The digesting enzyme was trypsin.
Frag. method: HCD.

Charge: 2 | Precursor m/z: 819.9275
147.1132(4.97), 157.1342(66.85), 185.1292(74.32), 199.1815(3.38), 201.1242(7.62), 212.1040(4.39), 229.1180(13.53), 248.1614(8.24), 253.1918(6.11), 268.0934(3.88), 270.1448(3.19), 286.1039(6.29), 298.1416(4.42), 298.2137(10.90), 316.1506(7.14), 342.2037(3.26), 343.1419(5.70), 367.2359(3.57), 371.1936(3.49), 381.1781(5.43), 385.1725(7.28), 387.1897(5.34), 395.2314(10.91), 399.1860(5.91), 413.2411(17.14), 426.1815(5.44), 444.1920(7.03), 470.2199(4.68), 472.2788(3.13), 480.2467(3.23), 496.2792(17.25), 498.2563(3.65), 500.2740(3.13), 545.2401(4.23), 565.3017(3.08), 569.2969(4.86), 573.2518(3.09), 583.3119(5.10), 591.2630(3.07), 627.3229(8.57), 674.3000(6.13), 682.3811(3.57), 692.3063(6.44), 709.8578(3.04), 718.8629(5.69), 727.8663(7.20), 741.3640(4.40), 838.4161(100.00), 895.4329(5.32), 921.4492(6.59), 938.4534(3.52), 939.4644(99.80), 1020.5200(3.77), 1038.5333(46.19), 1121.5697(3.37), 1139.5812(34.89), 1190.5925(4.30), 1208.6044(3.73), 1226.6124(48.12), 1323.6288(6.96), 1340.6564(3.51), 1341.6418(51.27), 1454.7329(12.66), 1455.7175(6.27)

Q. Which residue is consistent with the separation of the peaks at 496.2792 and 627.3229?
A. Observed difference: 131.0437. Matching residue: methionine (M). Residue mass: 131.0405.

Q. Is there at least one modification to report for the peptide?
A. Yes, the peptide carries deamidation on N4.

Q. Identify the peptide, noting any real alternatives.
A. AIIN(deam)STVTPNMTFTK, 99%

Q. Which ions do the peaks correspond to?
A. 147.11 -> y1+, 157.13 -> a2+, 185.13 -> b2+, 201.12 -> int. TV, 212.10 -> int. PN, 229.12 -> int. IN(deam), 248.16 -> y2+, 298.14 -> int. IN(deam)S-H2O, 298.21 -> b3+, 316.15 -> int. IN(deam)S, 342.20 -> int. IIN(deam), 343.14 -> int. PNM, 395.23 -> y3+, 413.24 -> b4+, 444.19 -> int. TPNM, 472.28 -> a5+, 496.28 -> y4+, 500.27 -> b5+, 583.31 -> b6-H2O+, 591.26 -> int. PNMTF, 627.32 -> y5+, 682.38 -> b7-H2O+, 692.31 -> int. PNMTFT, 718.86 -> y13-H2O++, 727.87 -> y13++, 741.36 -> y6+, 838.42 -> y7+, 921.45 -> y8-H2O+, 939.46 -> y8+, 1020.52 -> y9-H2O+, 1038.53 -> y9+, 1121.57 -> y10-H2O+, 1139.58 -> y10+, 1208.60 -> y11-H2O+, 1226.61 -> y11+, 1323.63 -> y12-H2O+, 1341.64 -> y12+, 1454.73 -> y13+

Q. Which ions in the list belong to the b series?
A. b2, b3, b4 and b5.

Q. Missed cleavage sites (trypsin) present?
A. No missed sites.

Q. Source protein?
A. Homer protein homolog 3 (HOMER3, Q9NSC5), residues 58 to 72.

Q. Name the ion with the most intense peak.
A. The signal at m/z 838.4161 corresponds to y7+, namely the last 7 residues (PNMTFTK), charge 1+.